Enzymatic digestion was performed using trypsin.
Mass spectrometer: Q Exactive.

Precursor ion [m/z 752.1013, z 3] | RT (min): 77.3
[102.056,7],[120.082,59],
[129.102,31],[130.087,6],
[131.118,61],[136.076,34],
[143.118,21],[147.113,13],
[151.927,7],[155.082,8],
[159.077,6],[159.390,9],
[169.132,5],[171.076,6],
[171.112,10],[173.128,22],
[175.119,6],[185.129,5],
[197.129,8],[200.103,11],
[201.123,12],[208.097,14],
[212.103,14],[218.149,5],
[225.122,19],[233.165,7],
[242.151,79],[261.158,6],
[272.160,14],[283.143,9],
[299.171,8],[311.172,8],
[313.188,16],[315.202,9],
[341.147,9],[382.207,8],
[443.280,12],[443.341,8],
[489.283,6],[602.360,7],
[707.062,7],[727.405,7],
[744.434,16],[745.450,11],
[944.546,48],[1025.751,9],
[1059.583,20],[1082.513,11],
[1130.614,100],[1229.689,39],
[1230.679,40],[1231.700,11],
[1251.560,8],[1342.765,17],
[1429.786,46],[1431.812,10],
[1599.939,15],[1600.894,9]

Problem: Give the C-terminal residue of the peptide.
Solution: Lysine, K.

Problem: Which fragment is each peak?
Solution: y1 = 147.113, y2 = 218.149, y4 = 489.283, y5 = 602.360, y7 = 744.434, y9 = 944.546, y10 = 1059.583, y11 = 1130.614, y12 = 1229.689, y13 = 1342.765, y14 = 1429.786, b2 = 242.151, b3 = 313.188, y1-H2O = 129.102, y1-NH3 = 130.087, y2-NH3 = 201.123, y7-NH3 = 727.405, b2-NH3 = 225.122, int(GI-CO) = 143.118, int(TG) = 159.077, int(GI) = 171.112, int(IA) = 185.129, int(QA) = 200.103, int(TGI) = 272.160, int(GIAG) = 299.171

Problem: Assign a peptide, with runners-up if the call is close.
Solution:
1. IQATGIAGLSIVADSLAAIRDAK, 99%

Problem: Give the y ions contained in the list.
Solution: y1, y2, y4, y5, y7, y9, y10, y11, y12, y13 and y14.